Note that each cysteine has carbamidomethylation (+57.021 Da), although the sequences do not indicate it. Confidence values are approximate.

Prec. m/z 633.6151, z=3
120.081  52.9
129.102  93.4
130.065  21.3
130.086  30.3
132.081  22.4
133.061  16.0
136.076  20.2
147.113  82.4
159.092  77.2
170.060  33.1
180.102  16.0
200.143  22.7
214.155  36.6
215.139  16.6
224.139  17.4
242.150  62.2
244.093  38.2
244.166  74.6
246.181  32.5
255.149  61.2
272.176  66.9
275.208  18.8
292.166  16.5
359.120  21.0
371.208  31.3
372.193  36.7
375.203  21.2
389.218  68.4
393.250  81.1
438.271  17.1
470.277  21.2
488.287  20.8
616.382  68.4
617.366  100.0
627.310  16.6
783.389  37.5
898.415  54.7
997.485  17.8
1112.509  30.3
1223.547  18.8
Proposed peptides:
1) WLEDN(deam)QDVDSEEYKK (very likely, 85%)
Mods: deamidation on N5; Calculated monoisotopic mass: 1897.8218 Da; Bonds covered: 7 of 14
Fragment ions: 129.10 -> y1-H2O+ | 130.09 -> y1-NH3+ | 136.08 -> Imm-Y | 147.11 -> y1+ | 159.09 -> Imm-W | 272.18 -> a2+ | 275.21 -> y2+ | 359.12 -> int(DN(deam)Q) | 438.27 -> y3+ | 783.39 -> y6+ | 898.42 -> y7+ | 997.49 -> y8+ | 1112.51 -> y9+ | 1223.55 -> y10-NH3+

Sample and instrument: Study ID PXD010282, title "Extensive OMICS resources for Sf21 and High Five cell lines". Species listed for the study: Spodoptera frugiperda and Trichoplusia ni. Experimental condition: strain: Sf21; material: cells; extract: tryptic peptides, high pH reversed-phase prefractionated; method: MaxQuant Andromeda peak list, HCD FTMS. The protease here was trypsin. Fragments with a clear isotope pattern were recalculated as singly charged ions.